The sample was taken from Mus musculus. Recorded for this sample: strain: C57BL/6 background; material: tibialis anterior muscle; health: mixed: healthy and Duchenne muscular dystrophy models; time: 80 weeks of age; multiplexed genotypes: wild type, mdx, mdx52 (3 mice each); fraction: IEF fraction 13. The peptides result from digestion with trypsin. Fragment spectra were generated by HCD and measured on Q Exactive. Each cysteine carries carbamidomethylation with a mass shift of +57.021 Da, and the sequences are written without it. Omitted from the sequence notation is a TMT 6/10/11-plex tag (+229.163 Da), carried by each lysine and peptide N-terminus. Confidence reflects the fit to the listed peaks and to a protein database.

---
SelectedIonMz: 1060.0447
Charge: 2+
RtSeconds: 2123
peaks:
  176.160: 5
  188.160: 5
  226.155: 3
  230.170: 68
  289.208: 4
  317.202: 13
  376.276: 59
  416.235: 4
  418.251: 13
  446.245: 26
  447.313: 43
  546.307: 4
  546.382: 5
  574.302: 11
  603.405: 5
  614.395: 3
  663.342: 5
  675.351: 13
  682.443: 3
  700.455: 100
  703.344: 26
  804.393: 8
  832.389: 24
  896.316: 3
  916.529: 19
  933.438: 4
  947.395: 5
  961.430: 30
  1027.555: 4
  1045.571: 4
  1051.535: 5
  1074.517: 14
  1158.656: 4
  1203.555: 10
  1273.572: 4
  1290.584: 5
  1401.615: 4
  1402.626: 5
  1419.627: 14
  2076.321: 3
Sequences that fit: {"SEQEEELESEPGVAK": "99%"}
Molecular formula: C84[13C]8H149N19[15N]2O35 | Calculated monoisotopic mass: 2118.0734 Da | Precursor mass error: +0.7 ppm | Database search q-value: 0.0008 | Source protein: Mitochondrial transcription rescue factor 1 (Mtres1, Q9CQF4) | Taxon: Mus musculus | Neutral mass: 2118.075 Da
Ion assignments:
- 230.170: intact tag
- 289.208: a1
- 317.202: b1
- 376.276: y1
- 418.251: a2
- 446.245: b2
- 447.313: y2
- 546.307: a3
- 546.382: y3
- 574.302: b3
- 603.405: y4
- 675.351: a4
- 700.455: y5
- 703.344: b4
- 804.393: a5
- 832.389: b5
- 916.529: y7
- 933.438: a6
- 961.430: b6
- 1027.555: y8-H2O
- 1045.571: y8
- 1051.535: precursor-NH3++
- 1074.517: b7
- 1158.656: y9
- 1203.555: b8
- 1273.572: b9-NH3
- 1290.584: b9
- 1401.615: b10-H2O
- 1402.626: b10-H2O M+1
- 1419.627: b10